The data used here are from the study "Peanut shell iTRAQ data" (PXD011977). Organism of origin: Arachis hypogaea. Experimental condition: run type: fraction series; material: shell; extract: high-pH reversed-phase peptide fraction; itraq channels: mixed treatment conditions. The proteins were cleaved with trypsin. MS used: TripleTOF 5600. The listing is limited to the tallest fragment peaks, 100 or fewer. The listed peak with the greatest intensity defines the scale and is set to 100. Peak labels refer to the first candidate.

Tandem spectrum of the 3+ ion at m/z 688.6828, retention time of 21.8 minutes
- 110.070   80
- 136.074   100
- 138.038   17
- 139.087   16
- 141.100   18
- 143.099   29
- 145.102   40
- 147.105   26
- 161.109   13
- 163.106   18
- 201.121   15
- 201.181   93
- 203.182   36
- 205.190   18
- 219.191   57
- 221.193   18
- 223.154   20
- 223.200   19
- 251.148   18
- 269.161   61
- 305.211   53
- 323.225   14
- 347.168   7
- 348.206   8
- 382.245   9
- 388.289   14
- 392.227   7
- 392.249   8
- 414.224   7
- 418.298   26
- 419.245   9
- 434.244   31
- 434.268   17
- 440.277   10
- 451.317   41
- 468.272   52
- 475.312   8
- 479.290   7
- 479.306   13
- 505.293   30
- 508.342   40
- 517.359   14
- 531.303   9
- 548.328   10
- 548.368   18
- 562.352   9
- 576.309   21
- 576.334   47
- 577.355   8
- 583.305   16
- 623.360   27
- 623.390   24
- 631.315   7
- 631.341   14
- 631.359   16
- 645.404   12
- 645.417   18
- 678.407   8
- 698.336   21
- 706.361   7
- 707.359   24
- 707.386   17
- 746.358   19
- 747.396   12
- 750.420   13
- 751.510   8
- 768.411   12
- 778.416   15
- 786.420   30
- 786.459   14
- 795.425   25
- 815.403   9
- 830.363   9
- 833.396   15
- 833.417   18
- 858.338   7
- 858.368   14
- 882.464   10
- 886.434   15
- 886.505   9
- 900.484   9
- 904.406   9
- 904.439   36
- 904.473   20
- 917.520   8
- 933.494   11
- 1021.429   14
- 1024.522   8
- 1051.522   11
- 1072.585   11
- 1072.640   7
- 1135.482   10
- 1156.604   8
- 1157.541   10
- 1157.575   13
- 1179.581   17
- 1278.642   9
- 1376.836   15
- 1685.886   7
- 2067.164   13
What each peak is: 136.07 -> imm Y, 305.21 -> cleaved tag, 440.28 -> a1, 451.32 -> y1, 468.27 -> b1, 508.34 -> y2, 623.36 -> y3, 631.34 -> b2, 746.36 -> b3, 786.42 -> y4, 815.40 -> b4-H2O, 833.40 -> b4, 886.43 -> b5-H2O, 904.44 -> b5, 1051.52 -> b6, 1179.58 -> b7, 1278.64 -> b8
Top candidate: (itraq8)-YYN(deam)SAFQVYN(deam)GK(itraq8) (0.99)
Mods: an iTRAQ 8-plex tag on the N-terminus, deamidation on N3, deamidation on N10 and an iTRAQ 8-plex tag on K12; Elemental formula: C82[13C]14H138N20[15N]2O28; Calculated monoisotopic mass: 2063.0461 Da; Mass error: -9.5 ppm; Intensity explained: 25%; Protein match: Subtilisin-like protease (Ahy_A04g017840, A0A445DC69); Location: 210-221; Measured neutral mass: 2063.027 Da; Order not shown by the fragments: none